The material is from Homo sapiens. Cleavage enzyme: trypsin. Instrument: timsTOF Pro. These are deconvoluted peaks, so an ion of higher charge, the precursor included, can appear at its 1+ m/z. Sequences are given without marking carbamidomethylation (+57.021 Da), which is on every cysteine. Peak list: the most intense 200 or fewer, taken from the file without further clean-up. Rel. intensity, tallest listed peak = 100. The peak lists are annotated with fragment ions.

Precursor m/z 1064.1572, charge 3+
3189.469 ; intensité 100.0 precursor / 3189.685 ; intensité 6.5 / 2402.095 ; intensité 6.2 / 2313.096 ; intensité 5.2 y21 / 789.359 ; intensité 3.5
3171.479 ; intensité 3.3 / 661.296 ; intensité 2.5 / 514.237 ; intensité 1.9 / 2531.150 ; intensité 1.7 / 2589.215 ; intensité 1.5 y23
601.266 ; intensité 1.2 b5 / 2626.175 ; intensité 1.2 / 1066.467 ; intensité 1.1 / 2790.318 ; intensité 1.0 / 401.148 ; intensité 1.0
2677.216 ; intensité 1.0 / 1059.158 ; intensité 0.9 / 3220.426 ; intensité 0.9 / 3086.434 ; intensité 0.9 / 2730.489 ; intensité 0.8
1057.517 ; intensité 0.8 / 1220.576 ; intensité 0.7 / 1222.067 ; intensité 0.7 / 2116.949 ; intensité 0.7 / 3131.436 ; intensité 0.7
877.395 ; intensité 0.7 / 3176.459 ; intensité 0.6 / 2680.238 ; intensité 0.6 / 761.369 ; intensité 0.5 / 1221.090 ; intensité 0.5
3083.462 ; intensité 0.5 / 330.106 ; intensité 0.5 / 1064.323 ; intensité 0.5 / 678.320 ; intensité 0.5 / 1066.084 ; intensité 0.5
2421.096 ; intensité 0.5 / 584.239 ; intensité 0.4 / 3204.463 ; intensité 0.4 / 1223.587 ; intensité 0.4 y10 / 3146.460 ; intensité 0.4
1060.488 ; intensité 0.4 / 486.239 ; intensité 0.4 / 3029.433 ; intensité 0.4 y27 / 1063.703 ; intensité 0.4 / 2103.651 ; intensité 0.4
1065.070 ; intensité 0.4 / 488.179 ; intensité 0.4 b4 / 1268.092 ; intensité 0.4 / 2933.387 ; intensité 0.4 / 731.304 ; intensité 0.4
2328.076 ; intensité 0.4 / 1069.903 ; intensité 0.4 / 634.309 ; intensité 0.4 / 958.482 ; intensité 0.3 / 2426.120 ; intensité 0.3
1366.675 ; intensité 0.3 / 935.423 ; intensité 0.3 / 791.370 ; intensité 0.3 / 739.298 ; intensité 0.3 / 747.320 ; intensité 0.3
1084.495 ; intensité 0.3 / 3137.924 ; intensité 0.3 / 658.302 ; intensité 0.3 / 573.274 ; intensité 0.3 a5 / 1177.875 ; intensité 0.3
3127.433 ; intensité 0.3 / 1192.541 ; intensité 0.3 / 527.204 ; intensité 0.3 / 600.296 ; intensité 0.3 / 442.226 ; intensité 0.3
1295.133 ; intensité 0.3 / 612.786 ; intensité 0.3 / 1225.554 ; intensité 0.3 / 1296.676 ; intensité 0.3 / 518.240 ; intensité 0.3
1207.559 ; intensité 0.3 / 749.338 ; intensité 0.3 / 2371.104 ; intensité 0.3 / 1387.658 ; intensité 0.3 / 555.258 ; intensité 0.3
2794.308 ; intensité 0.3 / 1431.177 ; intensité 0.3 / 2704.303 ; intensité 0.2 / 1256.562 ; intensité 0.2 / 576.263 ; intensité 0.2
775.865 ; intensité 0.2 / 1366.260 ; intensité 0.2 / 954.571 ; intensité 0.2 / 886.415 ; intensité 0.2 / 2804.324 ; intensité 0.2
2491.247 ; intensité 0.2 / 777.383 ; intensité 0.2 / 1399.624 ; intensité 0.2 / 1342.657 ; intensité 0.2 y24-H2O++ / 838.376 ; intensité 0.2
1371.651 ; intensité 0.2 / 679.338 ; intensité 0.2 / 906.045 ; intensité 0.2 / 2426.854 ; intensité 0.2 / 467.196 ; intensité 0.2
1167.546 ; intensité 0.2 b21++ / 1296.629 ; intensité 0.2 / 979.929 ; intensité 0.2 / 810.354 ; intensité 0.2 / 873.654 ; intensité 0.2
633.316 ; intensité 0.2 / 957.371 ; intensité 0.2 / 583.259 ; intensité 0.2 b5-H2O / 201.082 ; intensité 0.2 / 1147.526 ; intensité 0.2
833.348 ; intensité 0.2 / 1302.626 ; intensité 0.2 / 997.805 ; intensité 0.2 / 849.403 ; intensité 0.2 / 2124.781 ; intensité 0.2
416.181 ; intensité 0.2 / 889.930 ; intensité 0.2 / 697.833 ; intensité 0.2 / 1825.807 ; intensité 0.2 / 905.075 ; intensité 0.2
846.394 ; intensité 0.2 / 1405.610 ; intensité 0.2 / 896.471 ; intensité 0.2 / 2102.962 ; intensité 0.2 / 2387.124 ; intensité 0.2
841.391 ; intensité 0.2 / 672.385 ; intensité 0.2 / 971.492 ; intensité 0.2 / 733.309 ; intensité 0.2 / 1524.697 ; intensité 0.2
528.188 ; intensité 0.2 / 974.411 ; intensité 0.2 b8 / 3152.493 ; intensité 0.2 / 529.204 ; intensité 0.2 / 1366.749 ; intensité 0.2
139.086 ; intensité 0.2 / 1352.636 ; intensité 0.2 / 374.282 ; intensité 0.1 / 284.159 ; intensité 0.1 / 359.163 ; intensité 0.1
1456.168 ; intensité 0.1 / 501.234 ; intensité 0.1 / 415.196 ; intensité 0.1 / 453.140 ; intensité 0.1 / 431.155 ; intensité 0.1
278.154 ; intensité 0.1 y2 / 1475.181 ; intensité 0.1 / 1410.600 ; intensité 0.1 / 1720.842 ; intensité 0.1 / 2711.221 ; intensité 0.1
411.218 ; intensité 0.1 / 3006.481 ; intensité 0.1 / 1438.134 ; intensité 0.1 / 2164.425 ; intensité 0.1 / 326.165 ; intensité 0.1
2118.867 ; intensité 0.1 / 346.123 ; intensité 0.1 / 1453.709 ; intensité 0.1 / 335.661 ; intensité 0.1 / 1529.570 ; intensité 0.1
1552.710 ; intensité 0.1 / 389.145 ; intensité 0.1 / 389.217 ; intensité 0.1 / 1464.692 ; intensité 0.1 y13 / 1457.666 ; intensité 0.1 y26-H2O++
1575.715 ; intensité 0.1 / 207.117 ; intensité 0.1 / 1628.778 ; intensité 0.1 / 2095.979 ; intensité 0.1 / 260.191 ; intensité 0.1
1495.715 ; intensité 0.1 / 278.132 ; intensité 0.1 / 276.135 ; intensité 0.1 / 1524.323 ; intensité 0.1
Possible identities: {"CPETLFQ[+0.9840]PSFIGMESAGIHETTYNSIMK at M+1": 0.40, "CPETLFQPSFIGMESAGIHETTYN[+0.9840]SIMK at M+1": 0.20}
Neutral mass: 3189.450 Da (M+1 peak)